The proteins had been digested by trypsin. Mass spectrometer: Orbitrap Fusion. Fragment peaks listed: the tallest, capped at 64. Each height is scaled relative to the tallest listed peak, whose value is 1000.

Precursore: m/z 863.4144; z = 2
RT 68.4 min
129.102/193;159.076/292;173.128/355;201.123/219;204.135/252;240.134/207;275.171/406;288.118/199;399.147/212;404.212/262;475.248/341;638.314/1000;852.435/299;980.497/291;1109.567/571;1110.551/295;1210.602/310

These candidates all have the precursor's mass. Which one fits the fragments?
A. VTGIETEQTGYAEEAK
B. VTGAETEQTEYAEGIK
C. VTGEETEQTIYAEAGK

C. A count of matched b and y ions gives 1 for A, 1 for B and 10 for C.

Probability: 0.99
Ion assignments: 204.135 [y2+], 275.171 [y3+], 404.212 [y4+], 475.248 [y5+], 638.314 [y6+], 852.435 [y8+], 980.497 [y9+], 1109.567 [y10+], 1210.602 [y11+], 201.123 [b2+], 129.102 [y1-H2O+], 240.134 [b3-H2O+], 173.128 [a2+], 159.076 [int TG], 288.118 [int TGE]